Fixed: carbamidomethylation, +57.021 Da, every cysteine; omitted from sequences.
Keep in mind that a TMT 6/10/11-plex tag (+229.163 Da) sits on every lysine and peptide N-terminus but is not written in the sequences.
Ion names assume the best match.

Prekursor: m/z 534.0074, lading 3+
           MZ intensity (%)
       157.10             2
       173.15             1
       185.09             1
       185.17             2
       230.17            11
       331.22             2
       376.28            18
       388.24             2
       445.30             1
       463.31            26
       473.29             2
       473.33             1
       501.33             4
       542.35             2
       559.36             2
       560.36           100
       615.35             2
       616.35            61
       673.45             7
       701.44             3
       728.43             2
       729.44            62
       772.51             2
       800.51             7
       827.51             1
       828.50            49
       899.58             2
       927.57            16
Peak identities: y1 = 376.28; y2 = 463.31; y3 = 560.36; y4 = 673.45; y5 = 772.51; b1 = 331.22; b2 = 388.24; b3 = 501.33; b4 = 616.35; b5 = 729.44; b6 = 828.50; b7 = 927.57; y2-H2O = 445.30; y3-H2O = 542.35; a3 = 473.33; a5 = 701.44; a7 = 899.58; precursor^2 = 800.51; int. PS-CO = 157.10; int. PS = 185.09; intact tag = 230.17
Possible identities: {"TGLDLVVIPSK": "very strong, 99%"}
Molecular formula: C68[13C]8H132N14[15N]2O20
Monoisotopic mass: 1599.0013 Da
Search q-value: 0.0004
Protein: Hypothetical membrane associated protein (H16_A2637, Q0K8F2)
Position in protein: 110-120

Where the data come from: This one is from Cupriavidus necator H16. Sample details: strain: H16; material: cells. Digest: trypsin. For these measurements the instrument was Q Exactive. Fragments with a clear isotope pattern were recalculated as singly charged ions.